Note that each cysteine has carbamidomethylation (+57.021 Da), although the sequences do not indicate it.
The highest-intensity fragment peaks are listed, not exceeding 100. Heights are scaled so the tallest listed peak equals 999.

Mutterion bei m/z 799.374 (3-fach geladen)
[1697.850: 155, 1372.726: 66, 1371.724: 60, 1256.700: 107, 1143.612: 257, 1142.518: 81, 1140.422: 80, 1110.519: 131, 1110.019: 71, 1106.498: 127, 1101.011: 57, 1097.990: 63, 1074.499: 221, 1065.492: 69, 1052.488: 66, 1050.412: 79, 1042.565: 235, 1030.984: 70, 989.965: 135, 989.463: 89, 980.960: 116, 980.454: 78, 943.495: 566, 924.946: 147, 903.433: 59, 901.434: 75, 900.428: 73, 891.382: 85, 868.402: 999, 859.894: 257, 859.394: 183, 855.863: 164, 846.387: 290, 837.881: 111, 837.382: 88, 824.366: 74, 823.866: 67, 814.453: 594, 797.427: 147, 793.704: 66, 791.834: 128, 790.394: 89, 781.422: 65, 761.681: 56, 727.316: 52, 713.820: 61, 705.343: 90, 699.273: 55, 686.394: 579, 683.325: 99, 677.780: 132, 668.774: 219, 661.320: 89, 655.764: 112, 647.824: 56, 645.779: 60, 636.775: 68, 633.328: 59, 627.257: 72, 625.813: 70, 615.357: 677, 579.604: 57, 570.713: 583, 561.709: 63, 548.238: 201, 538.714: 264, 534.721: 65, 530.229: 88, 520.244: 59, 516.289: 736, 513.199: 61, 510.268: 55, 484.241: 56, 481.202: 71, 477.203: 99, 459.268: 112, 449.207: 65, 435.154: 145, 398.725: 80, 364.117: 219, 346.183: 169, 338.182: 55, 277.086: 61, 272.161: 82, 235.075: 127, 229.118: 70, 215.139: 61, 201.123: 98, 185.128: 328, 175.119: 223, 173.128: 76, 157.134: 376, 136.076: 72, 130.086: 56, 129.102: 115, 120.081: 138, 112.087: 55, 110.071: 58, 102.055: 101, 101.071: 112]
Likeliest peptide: IASM[+15.9949]EIPNDDITVEQAVGLGNR and a calcium ion in place of two protons (+37.947 Da), position not fixed by the fragments
Estimated probability: 0.90
Lower-ranked matches: none in contention
Taxon: Mus musculus; Neutral mass: 2395.100 Da
Fragment annotation: imm(Q) 101.07, imm(E) 102.06, imm(R-NH3) 112.09, a2 157.13, int TV-CO 173.13, y1 175.12, b2 185.13, int TV 201.12, int IT 215.14, int DI 229.12, int SM[+15.9949] 235.08, b3 272.16, int M[+15.9949]E 277.09, y3 346.18, int SM[+15.9949]E 364.12, int ASM[+15.9949]E 435.15, y4 459.27, int SM[+15.9949]EI 477.20, b5-CH4SO 484.24, y5 516.29, a5 520.24, b5-H2O 530.23, b5 548.24, y6 615.36, a6 633.33, b6 661.32, y7 686.39, y21+++ 761.68, precursor-NH3+++ 793.70, y8-NH3 797.43, y8 814.45, y16-H2O++ 859.39, y16-NH3++ 859.89, y16++ 868.40, y17++ 924.95, y9 943.50, y18-H2O++ 980.45, y18-H2O++ isotope 980.96, y18++ 989.46, y18++ isotope 989.97, y10 1042.57, y20-CH4SO++ 1074.50, y20-NH3++ 1097.99, y20++ 1106.50, b10 1140.42, y11 1143.61, y12 1256.70, y13 1371.72, y13 isotope 1372.73

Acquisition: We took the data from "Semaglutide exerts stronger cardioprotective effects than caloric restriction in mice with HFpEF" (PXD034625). Sample organism: Mus musculus. Recorded for this sample: material: blood plasma. Enzyme: trypsin. Fragment ions were generated by HCD.